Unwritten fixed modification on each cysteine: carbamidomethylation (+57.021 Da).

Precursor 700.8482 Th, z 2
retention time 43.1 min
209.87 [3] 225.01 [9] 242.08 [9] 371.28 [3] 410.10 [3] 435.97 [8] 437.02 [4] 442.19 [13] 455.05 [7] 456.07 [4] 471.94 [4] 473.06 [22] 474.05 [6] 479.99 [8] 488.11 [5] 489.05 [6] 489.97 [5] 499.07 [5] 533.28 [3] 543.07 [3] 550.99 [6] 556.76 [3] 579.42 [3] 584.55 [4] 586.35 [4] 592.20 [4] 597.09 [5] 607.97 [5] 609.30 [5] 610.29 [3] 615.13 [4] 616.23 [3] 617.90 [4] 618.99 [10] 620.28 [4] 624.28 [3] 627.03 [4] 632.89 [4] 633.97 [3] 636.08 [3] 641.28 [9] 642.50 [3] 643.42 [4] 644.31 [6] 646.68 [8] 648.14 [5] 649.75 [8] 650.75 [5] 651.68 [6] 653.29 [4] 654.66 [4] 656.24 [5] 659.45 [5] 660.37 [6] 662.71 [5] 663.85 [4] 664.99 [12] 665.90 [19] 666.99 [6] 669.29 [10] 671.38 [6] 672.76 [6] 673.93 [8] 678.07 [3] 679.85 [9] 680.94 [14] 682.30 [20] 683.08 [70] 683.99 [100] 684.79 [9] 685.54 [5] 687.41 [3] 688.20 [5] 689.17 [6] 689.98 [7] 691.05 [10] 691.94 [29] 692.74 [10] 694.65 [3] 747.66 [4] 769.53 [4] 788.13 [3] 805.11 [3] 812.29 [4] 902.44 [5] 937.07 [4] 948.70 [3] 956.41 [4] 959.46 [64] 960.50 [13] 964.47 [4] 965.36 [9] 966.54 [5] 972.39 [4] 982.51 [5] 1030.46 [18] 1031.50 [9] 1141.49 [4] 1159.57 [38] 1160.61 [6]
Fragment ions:
* 959.46 = y9
* 1030.46 = y10
* 1159.57 = y11
* 242.08 = b2
* 371.28 = b3
* 442.19 = b4
* 225.01 = b2-NH3
* 691.94 = precursor-H2O++
* 960.50 = y9 iso1
* 1031.50 = y10 iso1
* 1160.61 = y11 iso1
Best match: LQEAPDDSDGLLK [firm]
Molecular formula: C59H97N15O24; Calculated mass: 1399.6831 Da; Mass error: -0.9 ppm; Cleavages seen: 3 of 12; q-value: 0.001; Order not fixed by the main ion series: L1-Q2, P5-K13

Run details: Digestion of the proteins employed trypsin. These are CID spectra. Fragment masses are of low resolution, good to about 0.5 m/z.